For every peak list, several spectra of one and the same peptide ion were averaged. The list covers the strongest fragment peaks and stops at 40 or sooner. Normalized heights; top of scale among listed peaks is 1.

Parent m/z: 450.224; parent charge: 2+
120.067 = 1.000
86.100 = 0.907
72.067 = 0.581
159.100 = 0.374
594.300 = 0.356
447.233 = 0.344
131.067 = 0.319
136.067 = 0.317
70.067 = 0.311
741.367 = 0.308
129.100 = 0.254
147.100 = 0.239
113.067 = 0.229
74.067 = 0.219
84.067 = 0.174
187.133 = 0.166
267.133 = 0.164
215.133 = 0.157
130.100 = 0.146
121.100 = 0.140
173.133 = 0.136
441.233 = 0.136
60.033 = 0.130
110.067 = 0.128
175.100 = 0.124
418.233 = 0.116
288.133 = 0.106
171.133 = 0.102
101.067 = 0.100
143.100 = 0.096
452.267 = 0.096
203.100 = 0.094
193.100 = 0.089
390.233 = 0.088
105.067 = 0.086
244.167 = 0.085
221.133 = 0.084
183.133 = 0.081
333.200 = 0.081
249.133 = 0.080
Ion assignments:
| m/z | ion |
|---|---|
| 333.200 | y2 |
| 447.233 | y4 |
| 594.300 | y5 |
| 741.367 | y6 |
| 129.100 | y1-18 |
| 288.133 | b3-18 |
| 441.233 | prec-18^2 |
Candidate: GTFFGGWK (very strong, 99%)
Molecular formula: C45H58N10O10; Theoretical neutral mass: 898.4337 Da; Intensity explained: 18%; Species: Rattus norvegicus; Residues whose order the peaks leave open: G1-T2, W7-K8

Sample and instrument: The sample derives from Rattus norvegicus. Fragmentation | CID.